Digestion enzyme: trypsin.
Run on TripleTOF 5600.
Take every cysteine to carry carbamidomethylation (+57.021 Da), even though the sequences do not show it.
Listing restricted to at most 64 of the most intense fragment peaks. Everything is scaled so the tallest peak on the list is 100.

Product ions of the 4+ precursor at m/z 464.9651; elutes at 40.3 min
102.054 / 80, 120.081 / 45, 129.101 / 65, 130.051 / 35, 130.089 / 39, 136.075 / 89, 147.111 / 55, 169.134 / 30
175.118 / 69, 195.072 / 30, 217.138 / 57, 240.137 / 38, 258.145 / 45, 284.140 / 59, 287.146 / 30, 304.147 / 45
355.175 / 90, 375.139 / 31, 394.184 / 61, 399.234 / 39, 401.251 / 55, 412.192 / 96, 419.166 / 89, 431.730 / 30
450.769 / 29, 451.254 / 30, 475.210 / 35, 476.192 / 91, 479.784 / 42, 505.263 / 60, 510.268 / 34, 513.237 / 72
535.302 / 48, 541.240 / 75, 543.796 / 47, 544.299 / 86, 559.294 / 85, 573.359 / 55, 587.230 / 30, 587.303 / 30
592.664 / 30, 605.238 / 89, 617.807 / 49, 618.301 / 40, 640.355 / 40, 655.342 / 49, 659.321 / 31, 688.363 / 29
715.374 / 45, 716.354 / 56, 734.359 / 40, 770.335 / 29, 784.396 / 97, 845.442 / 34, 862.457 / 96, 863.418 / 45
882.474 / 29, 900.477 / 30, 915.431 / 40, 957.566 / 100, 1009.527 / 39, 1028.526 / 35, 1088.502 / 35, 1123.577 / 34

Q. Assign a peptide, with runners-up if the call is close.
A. RM(ox)DGEENFFRPWEK
Estimated probability: 0.99
Other contenders: none

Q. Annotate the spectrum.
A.
* 147.111 = y1
* 559.294 = y4
* 715.374 = y5
* 862.457 = y6
* 431.730 = y6(2+)
* 1009.527 = y7
* 505.263 = y7(2+)
* 1123.577 = y8
* 304.147 = b2
* 419.166 = b3
* 476.192 = b4
* 605.238 = b5
* 129.101 = y1-18
* 258.145 = y2-18
* 845.442 = y6-17
* 617.807 = y9-18(2+)
* 618.301 = y9-17(2+)
* 355.175 = b3-64
* 412.192 = b4-64
* 541.240 = b5-64
* 587.230 = b5-18
* 102.054 = Imm-E
* 120.081 = Imm-F

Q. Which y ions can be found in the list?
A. y1, y4, y5, y6, y7 and y8.